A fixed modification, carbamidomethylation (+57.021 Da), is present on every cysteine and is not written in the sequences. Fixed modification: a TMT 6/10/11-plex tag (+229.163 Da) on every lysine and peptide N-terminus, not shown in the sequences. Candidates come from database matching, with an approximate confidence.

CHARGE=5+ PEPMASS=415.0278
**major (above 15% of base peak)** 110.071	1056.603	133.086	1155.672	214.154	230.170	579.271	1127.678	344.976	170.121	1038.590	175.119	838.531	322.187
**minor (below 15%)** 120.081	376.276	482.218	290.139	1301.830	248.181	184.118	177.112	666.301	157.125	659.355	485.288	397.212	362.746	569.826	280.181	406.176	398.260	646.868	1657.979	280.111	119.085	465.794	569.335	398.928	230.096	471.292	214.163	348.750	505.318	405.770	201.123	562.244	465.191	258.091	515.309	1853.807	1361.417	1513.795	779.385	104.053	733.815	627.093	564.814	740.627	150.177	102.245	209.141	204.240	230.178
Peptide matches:
* HKNMSVHLSPCFR	firm, 99%
Chemical formula: C85[13C]8H149N25[15N]2O22S2
Mass error: +0.2 ppm
Backbone bonds with an ion: 12 of 12
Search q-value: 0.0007
From protein: Small ribosomal subunit protein uS17 (RPS11, P62280)
Location: 106-118
Order not shown by the fragments: none
Matched peaks: Imm-M (104.053), Imm-H (110.071), Imm-F (120.081), y1 (175.119), b1++ (184.118), internal LS (201.123), internal PC-CO (230.096), cleaved tag (230.170), internal PC (258.091), b3+++ (280.181), y4++ (290.139), y2 (322.187), b2++ (362.746), y3-NH3 (465.191), y3 (482.218), b4++ (485.288), y4-NH3 (562.244), b6-H2O++ (569.335), b6-NH3++ (569.826), y4 (579.271), b7++ (646.868), y5 (666.301), y6 (779.385), b3 (838.531), b5-H2O (1038.590), b5 (1056.603), a6 (1127.678), b6 (1155.672)

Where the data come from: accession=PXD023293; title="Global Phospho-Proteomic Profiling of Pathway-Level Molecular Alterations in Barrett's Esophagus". Organism: Homo sapiens. Conditions of this sample: material: esophageal biopsy; multiplexed: Barrett's esophagus, paired adjacent normal and non-Barrett's control biopsies. Protease: trypsin. The data come from Q Exactive HF-X. The software merged each recognised isotope cluster into one peak at charge 1.